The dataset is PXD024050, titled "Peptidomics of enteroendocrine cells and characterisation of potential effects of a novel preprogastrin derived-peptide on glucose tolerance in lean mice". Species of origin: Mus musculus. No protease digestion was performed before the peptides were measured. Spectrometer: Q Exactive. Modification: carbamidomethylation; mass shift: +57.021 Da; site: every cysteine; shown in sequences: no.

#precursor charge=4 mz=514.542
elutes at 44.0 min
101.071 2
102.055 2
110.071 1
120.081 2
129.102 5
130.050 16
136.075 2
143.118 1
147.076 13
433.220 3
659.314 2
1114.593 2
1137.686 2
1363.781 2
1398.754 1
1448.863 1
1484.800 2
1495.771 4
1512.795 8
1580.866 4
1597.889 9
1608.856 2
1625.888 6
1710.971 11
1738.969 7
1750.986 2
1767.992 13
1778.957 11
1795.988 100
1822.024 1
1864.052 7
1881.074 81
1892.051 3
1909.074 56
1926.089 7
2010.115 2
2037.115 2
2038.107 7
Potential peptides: {"RFEPEKLREGRNIIGLQ": "firm"}
Mods: none; Chemical formula: C90H151N29O26; Matched intensity: 88%; Bonds covered: 8 of 16; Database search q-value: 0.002; Source protein: Calponin-1 (Cnn1, Q08091); Protein's organism: Mus musculus; Measured neutral mass: 2054.139 Da; Residues whose order the peaks leave open: R1-E3, P4-E5, K6-R11
Explained peaks:
101.071 2 imm. Q
102.055 2 imm. E
110.071 1 ?
120.081 2 imm. F
129.102 5 ?
130.050 16 y1-NH3+
136.075 2 ?
143.118 1 ?
147.076 13 y1+
433.220 3 b3+
659.314 2 b5+
1114.593 2 ?
1137.686 2 ?
1363.781 2 ?
1398.754 1 b11+
1448.863 1 ?
1484.800 2 a12+
1495.771 4 b12-NH3+
1512.795 8 b12+
1580.866 4 ?
1597.889 9 a13+
1608.856 2 b13-NH3+
1625.888 6 b13+
1710.971 11 a14+
1738.969 7 b14+
1750.986 2 ?
1767.992 13 a15+
1778.957 11 b15-NH3+
1795.988 100 b15+
1822.024 1 ?
1864.052 7 ?
1881.074 81 a16+
1892.051 3 b16-NH3+
1909.074 56 b16+
1926.089 7 ?
2010.115 2 ?
2037.115 2 ?
2038.107 7 ?